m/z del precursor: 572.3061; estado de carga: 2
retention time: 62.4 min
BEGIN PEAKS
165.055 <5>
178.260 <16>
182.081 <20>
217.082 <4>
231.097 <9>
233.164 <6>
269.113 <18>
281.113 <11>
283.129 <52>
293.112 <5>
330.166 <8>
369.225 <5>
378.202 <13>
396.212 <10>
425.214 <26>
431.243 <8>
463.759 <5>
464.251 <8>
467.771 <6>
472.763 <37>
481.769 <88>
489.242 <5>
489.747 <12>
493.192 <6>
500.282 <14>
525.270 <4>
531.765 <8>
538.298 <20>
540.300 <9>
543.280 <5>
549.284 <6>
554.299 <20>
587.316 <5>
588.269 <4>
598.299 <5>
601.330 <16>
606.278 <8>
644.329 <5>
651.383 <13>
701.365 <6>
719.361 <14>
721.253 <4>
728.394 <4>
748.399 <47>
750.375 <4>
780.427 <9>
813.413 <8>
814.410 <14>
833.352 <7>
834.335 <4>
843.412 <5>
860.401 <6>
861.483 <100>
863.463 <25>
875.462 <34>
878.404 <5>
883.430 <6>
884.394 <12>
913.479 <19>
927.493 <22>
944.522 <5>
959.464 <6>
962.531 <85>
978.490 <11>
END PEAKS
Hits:
1. RTLETFLTY 0.99
Mods: none
Calculated monoisotopic mass: 1142.5972 Da
Precursor mass error: +0.4 ppm
Explained intensity: 53%
Bond coverage: 5 of 8
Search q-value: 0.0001
Organism: Homo sapiens
Measured neutral mass: 1142.598 Da
Order not fixed by the main ion series: R1-E4
Assigned peaks: 182.081 (y1), 231.097 (int(ET)), 283.129 (y2), 378.202 (y3-H2O), 396.212 (y3), 431.243 (b7^2), 472.763 (b8-H2O^2), 481.769 (b8^2), 500.282 (b4), 525.270 (y4-H2O), 543.280 (y4), 601.330 (b5), 644.329 (y5), 748.399 (b6), 861.483 (b7), 944.522 (b8-H2O), 962.531 (b8)
Looks chimeric with: SEFELLRSY (2+, m/z 572.29): 217.082 (b2), 269.113 (y2), 425.214 (y3), 493.192 (b4), 538.298 (y4), 606.278 (b5), 651.383 (y5), 719.361 (b6), 780.427 (y6), 875.462 (b7), 927.493 (y7)

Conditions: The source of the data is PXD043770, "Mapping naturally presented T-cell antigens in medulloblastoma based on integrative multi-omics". In terms of species, the sample is from Homo sapiens. Enzyme: none (no digestion step). Run on Orbitrap Fusion Lumos, fragmented with CID.